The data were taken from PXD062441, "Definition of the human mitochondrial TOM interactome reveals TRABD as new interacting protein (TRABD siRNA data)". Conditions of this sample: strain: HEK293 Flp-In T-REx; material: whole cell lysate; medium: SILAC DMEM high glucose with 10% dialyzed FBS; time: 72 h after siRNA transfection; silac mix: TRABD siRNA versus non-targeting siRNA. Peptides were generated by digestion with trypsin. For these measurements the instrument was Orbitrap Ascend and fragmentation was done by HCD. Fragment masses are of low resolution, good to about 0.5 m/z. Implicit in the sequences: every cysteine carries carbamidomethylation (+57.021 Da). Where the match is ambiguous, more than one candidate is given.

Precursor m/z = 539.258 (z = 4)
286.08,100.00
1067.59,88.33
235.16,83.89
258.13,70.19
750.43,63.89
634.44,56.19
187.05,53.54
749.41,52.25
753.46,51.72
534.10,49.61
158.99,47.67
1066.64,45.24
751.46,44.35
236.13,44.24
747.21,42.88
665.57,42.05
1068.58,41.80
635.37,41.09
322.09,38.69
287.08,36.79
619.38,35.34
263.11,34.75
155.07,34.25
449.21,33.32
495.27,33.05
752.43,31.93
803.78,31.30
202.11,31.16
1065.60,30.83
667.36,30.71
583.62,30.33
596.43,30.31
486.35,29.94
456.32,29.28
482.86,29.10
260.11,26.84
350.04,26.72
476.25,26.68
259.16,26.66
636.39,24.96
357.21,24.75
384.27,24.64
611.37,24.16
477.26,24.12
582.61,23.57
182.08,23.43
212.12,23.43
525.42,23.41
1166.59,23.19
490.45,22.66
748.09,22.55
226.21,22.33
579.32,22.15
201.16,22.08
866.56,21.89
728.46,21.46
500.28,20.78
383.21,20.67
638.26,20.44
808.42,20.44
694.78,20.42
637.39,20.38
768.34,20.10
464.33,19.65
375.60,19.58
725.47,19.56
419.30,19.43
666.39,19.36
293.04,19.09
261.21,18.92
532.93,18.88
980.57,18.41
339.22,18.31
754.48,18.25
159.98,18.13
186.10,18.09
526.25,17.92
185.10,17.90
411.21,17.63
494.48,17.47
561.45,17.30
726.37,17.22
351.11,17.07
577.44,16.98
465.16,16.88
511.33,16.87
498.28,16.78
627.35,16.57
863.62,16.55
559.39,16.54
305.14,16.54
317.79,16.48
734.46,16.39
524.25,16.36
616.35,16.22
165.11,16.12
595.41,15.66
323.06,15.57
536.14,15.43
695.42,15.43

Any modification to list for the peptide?
Affirmative: a heavy SILAC label on R19.

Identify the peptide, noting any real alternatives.
VADPDHDHTGFLTEYVATR[+10.0083]
Est. probability: 0.99
Other contenders: none

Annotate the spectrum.
185.10 → y1
258.13 → a3
286.08 → y2 or b3
339.22 → y3-18
357.21 → y3
383.21 → b4
456.32 → y4
498.28 → b5
583.62 → y10^2
619.38 → y5
634.44 → y11^2
750.43 → b7
768.34 → b14^2
1166.59 → y10